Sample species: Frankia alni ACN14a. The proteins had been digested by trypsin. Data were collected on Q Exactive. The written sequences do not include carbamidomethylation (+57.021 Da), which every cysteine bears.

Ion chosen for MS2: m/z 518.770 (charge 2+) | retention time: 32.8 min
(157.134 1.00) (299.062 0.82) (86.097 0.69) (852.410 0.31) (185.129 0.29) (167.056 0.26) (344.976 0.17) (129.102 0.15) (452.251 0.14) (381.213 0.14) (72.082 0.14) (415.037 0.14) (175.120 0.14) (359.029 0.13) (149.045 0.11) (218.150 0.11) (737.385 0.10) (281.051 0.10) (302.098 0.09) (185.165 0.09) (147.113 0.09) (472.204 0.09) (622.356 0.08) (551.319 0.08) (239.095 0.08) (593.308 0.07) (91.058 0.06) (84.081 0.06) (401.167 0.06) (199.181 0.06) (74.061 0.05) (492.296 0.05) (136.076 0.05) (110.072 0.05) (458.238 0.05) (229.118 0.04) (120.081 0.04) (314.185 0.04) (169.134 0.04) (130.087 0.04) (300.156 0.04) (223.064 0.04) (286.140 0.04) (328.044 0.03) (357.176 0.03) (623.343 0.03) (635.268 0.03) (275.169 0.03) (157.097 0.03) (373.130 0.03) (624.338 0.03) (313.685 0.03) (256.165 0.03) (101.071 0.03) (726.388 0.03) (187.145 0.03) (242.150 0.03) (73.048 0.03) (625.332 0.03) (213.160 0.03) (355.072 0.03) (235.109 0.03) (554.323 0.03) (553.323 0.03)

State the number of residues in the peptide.
Its length is 10 residues.

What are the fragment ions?
147.113 is y1, 218.150 is y2, 381.213 is y3, 452.251 is y4, 551.319 is y5, 622.356 is y6, 737.385 is y7, 852.410 is y8, 185.129 is b2, 300.156 is b3, 129.102 is y1-H2O, 130.087 is y1-NH3, 157.134 is a2, 229.118 is int LD, 235.109 is int AY, 242.150 is int AVA, 286.140 is int DAV, 302.098 is int DDA, 357.176 is int DAVA, 401.167 is int DDAV, 72.082 is V immonium, 84.081 is K-NH3 immonium, 86.097 is L/I immonium, 136.076 is Y immonium

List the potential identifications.
ALDDAVAYAK [confident, 99%]

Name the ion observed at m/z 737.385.
The m/z 737.385 peak is y7, meaning the last 7 residues (DAVAYAK), charge 1+.

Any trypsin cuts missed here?
No site was missed.

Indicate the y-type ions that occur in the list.
y1, y2, y3, y4, y5, y6, y7 and y8.

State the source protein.
Butyryl-CoA dehydrogenase (acd, Q0RM16), residues 259 to 268.